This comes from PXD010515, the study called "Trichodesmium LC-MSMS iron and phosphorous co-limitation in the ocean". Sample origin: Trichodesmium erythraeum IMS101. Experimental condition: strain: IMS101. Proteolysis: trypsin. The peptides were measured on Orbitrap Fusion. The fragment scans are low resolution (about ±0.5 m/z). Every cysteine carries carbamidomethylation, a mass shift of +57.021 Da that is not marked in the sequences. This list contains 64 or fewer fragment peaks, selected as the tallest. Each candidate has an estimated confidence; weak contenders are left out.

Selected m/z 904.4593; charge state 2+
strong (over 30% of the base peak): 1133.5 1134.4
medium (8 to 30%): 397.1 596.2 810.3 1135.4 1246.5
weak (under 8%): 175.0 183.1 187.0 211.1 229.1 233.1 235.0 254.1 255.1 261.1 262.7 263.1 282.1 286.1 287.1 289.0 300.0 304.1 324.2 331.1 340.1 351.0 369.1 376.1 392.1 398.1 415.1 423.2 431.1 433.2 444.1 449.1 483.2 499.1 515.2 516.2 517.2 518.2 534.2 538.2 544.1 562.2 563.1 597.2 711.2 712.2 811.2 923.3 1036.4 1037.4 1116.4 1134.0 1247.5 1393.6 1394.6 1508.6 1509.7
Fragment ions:
mz,ion
175.0,y1 +R
304.1,y2 +E
433.2,y3 +E
596.2,y4 +Y
711.2,y5 +D
810.3,y6 +V
923.3,y7 +L
1036.4,y8 +L
1133.5,y9 +P
1246.5,y10 +L
1393.6,y11 +F
1508.6,y12 +D
187.0,b2 +EG
300.0,b3 +I
562.2,b5 +DF
286.1,y2-H2O
1116.4,y9-NH3
282.1,b3-H2O
397.1,b4-H2O
544.1,b5-H2O
534.2,a5
563.1,b5 M+1
597.2,y4 M+1
712.2,y5 M+1
811.2,y6 M+1
1037.4,y8 M+1
1247.5,y10 M+1
1394.6,y11 M+1
1509.7,y12 M+1
Sequences that fit:
1) EGIDFLPLLVDYEER, probability 99%
Precursor mass error: +0.0 ppm | Species: Trichodesmium erythraeum | Observed mass: 1806.904 Da | Order not fixed by the main ion series: E1-G2